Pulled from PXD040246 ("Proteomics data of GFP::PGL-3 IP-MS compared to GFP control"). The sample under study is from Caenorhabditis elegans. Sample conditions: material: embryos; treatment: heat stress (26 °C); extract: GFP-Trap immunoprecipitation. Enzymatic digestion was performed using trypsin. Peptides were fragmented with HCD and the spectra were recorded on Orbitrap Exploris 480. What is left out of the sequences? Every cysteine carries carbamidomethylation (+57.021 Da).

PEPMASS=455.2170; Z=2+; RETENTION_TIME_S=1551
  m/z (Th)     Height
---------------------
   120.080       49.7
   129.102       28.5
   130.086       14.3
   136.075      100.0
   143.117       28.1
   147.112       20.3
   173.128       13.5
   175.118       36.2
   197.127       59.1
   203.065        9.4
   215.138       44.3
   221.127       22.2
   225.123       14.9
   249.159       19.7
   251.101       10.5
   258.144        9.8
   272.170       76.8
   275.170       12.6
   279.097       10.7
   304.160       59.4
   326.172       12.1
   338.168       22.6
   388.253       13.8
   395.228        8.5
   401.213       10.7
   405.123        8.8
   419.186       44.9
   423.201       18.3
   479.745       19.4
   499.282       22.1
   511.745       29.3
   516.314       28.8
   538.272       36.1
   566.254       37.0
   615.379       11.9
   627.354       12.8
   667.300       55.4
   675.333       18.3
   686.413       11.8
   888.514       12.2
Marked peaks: 175.118 (y1 +R); 304.160 (y2 +E); 419.186 (y3 +D); 566.254 (y4 +F); 667.300 (y5 +T); 225.123 (b2-H2O); 326.172 (b3-H2O); 215.138 (a2); 120.080 (imm F)
Sequence: ELTFDER (0.99)
Mods: none | Elemental formula: C39H60N10O15 | Mass error: -5.0 ppm | Intensity explained: 33% | Backbone bonds with an ion: 5 of 6 | Protein: PCI domain-containing protein (pqn-39, Q20576) | Position in protein: 301-307 | Protein's organism: Caenorhabditis elegans | Measured neutral mass: 908.419 Da | Order not shown by the fragments: E1-L2